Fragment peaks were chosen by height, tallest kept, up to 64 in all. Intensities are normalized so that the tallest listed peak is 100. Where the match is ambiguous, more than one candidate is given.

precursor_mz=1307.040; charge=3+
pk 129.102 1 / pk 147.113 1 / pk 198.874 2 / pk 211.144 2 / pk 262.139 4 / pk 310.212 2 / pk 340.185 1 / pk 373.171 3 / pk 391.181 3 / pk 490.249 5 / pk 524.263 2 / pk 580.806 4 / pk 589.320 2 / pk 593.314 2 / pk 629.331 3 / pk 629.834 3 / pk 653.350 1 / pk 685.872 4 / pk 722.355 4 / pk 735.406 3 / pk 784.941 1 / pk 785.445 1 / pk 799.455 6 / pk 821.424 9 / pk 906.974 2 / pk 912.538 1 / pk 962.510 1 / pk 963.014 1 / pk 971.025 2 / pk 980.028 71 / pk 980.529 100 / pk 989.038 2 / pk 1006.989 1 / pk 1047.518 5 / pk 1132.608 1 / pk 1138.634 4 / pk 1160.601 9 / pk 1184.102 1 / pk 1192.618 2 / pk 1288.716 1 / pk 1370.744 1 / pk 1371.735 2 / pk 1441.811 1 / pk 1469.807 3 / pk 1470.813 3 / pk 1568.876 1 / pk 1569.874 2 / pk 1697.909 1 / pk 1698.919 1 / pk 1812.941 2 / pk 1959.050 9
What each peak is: 147.11 y1+; 262.14 y2+; 391.18 y3+; 490.25 y4+; 589.32 y5+; 799.46 y7+; 912.54 y8+; 1138.63 y10+; 1959.05 y17+; 980.03 y17++; 129.10 y1-H2O+; 373.17 y3-H2O+; 971.03 y17-H2O++; 1469.81 y27-H2O++; 310.21 internal PLV; 340.19 internal PEL; 653.35 internal PLVVED; 980.53 y17++ isotope
Match: [Acetyl]-YAIC[Carbamidomethyl]SALAASALPALVMSKGHRIEEVPELPLVVEDK
Confidence: 0.90
Modified residues: acetylation on the N-terminus and carbamidomethylation on C4 | Chemical formula: C175H288N44O53S2 | Theoretical neutral mass: 3918.0635 Da | Matched intensity: 73% | Organism: Homo sapiens | Stretches of unproven order: Y1-K19, G20-V26, P27-E28, P30-L31

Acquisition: Origin (species): Homo sapiens. Sample conditions: strain: HEK293; material: cells; extract: total proteome; method: SILAC labelling; fraction: 02. Digestion protease: trypsin. Which fragmentation method? HCD.